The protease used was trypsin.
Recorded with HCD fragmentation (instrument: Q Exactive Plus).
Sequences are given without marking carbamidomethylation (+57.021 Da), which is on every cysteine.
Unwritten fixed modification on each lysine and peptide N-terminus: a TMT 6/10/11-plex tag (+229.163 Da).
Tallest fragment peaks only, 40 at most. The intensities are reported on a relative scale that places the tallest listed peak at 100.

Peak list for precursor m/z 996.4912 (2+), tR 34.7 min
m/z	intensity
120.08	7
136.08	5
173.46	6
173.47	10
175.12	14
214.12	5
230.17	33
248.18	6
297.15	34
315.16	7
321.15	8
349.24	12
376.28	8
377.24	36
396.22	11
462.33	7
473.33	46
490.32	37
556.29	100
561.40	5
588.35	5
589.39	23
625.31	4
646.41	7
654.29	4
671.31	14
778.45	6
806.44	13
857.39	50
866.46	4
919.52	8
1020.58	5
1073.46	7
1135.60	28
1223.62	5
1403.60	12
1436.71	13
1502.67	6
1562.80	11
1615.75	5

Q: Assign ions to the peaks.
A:
* 556.29 = y4+
* 857.39 = y6+
* 490.32 = b2+
* 377.24 = b1+
* 230.17 = cleaved tag
* 1135.60 = b8+
* 589.39 = b3+
* 671.31 = y5+
* 175.12 = y1+
* 806.44 = b5+
* 1436.71 = b10+
* 349.24 = a1+
* 1403.60 = y11+
* 919.52 = b6+
* 321.15 = y2-NH3+
* 462.33 = a2+
* 646.41 = b4+
* 120.08 = immonium F
* 1073.46 = y8+
* 778.45 = a5+
* 1502.67 = y12+
* 1615.75 = y13+
* 1020.58 = b7+
* 136.08 = immonium Y
* 561.40 = a3+
* 654.29 = y5-NH3+

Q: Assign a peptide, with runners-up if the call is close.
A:
1) FLVGCITDWN[Deamidated]AFYR 99%

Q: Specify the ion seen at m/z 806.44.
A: The peak at m/z 806.44 belongs to b5+, i.e. the first 5 residues (FLVGC), charge 1+.